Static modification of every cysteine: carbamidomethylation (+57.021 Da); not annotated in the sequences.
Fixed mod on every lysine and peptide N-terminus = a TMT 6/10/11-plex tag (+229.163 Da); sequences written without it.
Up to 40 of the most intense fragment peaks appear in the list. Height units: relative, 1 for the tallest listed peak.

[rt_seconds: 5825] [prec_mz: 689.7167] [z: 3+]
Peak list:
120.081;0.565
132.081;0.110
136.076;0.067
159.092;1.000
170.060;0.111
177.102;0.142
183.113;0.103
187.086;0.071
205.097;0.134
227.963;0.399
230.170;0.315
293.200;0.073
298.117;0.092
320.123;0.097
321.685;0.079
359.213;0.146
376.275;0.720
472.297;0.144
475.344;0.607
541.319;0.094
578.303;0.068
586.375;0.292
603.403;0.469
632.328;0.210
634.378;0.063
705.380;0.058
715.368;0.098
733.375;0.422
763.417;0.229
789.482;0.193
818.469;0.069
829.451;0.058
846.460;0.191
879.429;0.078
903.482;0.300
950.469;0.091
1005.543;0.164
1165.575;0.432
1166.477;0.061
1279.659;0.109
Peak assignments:
y1 376.275
y2 475.344
y3 603.403
y4 789.482
b1 359.213
b2 472.297
b3 632.328
b4 733.375
b5 846.460
b6 903.482
b8 1165.575
y3-NH3 586.375
b4-H2O 715.368
a4 705.380
a5 818.469
int. GF-CO 177.102
int. GF 205.097
int. GFD 320.123
immonium F 120.081
immonium W 159.092
whole tag 230.170
Candidate peptides:
  EICTLGFDLWQVK, probability 0.99
Theoretical neutral mass: 2066.1276 Da | Mass error: +0.3 ppm | Matched intensity: 76% | Protein: Calreticulin (Calr, P29413) | Species: Drosophila melanogaster | Neutral mass: 2066.128 Da

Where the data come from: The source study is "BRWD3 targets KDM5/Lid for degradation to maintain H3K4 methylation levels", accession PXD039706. Biological source: Drosophila melanogaster. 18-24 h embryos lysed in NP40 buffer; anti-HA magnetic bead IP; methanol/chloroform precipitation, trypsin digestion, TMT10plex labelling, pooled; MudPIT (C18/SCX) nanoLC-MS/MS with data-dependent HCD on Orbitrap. Sample details: material: embryos; time: 18-24 h after egg laying; extract: anti-HA immunoprecipitation; mixed conditions: BRWD3-HA IP and Oregon-R control IP, 3 replicates each. Proteins were proteolysed with trypsin. Mass spectrometer: Orbitrap Fusion. Fragmentation method: HCD.